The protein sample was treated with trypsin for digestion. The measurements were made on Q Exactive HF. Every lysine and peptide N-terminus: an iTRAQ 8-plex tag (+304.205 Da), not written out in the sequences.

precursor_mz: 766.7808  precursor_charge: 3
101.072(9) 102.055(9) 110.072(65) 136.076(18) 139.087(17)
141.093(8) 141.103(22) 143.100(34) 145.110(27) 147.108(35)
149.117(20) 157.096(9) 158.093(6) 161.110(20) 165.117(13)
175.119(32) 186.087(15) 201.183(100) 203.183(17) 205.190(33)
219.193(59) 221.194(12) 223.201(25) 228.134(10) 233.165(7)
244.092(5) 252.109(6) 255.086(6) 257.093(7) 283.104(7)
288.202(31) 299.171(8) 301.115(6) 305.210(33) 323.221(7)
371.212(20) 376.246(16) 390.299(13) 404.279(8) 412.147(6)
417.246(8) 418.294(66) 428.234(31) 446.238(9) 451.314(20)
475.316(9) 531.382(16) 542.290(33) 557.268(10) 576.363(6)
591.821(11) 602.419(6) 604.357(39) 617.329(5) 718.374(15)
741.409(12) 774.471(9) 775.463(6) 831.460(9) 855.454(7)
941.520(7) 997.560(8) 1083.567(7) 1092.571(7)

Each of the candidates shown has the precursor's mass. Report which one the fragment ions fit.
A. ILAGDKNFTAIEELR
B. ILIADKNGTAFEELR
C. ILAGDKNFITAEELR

Candidate C, ILAGDKNFITAEELR.

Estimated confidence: confident
Matched peaks:
- y1, 175.119
- y2, 288.202
- y3, 417.246
- y5, 617.329
- y6, 718.374
- y7, 831.460
- y9, 1092.571
- b1, 418.294
- b2, 531.382
- b3, 602.419
- b5, 774.471
- y1-NH3, 158.093
- b13-NH3 2+, 997.560
- a1, 390.299
- E immonium, 102.055